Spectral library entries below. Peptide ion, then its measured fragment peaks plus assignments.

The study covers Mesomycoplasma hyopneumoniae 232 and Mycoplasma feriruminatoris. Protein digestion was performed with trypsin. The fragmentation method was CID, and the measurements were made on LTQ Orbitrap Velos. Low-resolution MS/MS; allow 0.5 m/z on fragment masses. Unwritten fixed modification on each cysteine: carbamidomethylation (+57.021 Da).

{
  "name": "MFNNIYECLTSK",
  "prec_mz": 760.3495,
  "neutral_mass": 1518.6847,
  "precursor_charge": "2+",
  "mz": [251.06, 279.18, 335.20, 342.11, 415.30, 443.20, 461.51, 472.31, 473.22, 490.16, 500.33, 507.17, 558.32, 575.39, 586.23, 592.26, 603.31, 604.40, 608.41, 609.41, 612.76, 620.39, 621.41, 688.35, 694.89, 709.56, 719.35, 720.43, 869.50, 882.41, 895.44, 900.45, 901.42, 1013.51, 1014.52, 1127.55, 1128.60, 1224.57, 1241.71, 1242.61],
  "y": [35, 32, 41, 25, 26, 47, 28, 59, 29, 60, 93, 56, 35, 73, 51, 63, 134, 43, 156, 32, 26, 204, 61, 34, 37, 24, 94, 31, 27, 44, 29, 999, 304, 91, 62, 81, 42, 29, 115, 66],
  "assignment": ["a2", "b2", "y3", "", "", "", "", "", "", "b4-NH3", "", "b4", "", "", "", "a5", "b5-NH3", "b5-NH3 M+1", "y5", "y5 M+1", "", "b5", "", "", "y11(2+)", "", "y6-H2O", "", "", "y7-H2O", "b7-NH3", "y7", "y7 M+1", "y8", "y8 M+1", "y9", "y9 M+1", "y10-NH3", "y10", "y10 M+1"]
}
Chance of being right: 99%

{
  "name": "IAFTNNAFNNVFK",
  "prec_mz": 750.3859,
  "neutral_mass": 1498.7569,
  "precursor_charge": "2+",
  "mz": [294.14, 393.26, 507.26, 531.23, 548.29, 584.75, 621.37, 622.33, 627.37, 640.75, 641.47, 644.31, 649.58, 650.30, 658.50, 661.42, 676.48, 685.50, 697.41, 698.43, 714.48, 715.36, 719.37, 768.43, 769.42, 839.46, 840.52, 862.48, 953.48, 954.52, 1067.57, 1068.54, 1151.61, 1168.62, 1169.59, 1189.60, 1206.64, 1207.73, 1315.67, 1316.65],
  "y": [236, 93, 230, 83, 107, 96, 571, 117, 98, 110, 106, 192, 783, 124, 964, 86, 95, 157, 80, 97, 85, 230, 99, 999, 324, 738, 212, 88, 550, 261, 520, 205, 103, 460, 242, 134, 193, 101, 167, 104],
  "assignment": ["y2", "y3", "y4", "", "", "y10(2+)", "y5", "y5 M+1", "", "", "", "b6-NH3", "y11-H2O(2+)", "", "y11(2+)", "b6", "", "", "", "", "", "b7-NH3", "", "y6", "y6 M+1", "y7", "y7 M+1", "b8-NH3", "y8", "y8 M+1", "y9", "y9 M+1", "y10-NH3", "y10", "y10 M+1", "b11-NH3", "b11", "b11 M+1", "y11", "y11 M+1"]
}
Chance of being right: 99%

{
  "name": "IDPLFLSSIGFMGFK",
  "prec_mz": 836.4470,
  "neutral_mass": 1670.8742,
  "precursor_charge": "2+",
  "mz": [443.35, 558.35, 586.34, 629.41, 686.45, 687.41, 699.34, 700.54, 722.66, 723.59, 740.83, 765.53, 766.73, 778.21, 793.62, 796.00, 799.45, 800.63, 801.59, 806.31, 807.67, 808.36, 809.32, 886.52, 887.69, 941.26, 968.48, 969.70, 973.65, 974.52, 975.60, 986.71, 991.78, 1086.65, 1087.67, 1105.95, 1115.91, 1233.58, 1234.68, 1236.16],
  "y": [61, 54, 107, 89, 229, 54, 142, 66, 999, 91, 66, 49, 56, 49, 50, 59, 166, 59, 55, 88, 57, 68, 52, 201, 59, 55, 49, 58, 309, 131, 50, 75, 81, 166, 119, 63, 54, 88, 54, 106],
  "assignment": ["", "a5", "b5", "y5", "y6", "y6 M+1", "b6", "b6 M+1", "y13(2+)", "", "", "", "", "", "", "", "y7", "y7 M+1", "", "", "", "", "", "y8", "y8 M+1", "", "b9-H2O", "", "y9", "y9 M+1", "", "b9", "", "y10", "y10 M+1", "", "", "y11", "y11 M+1", ""]
}
Chance of being right: 99%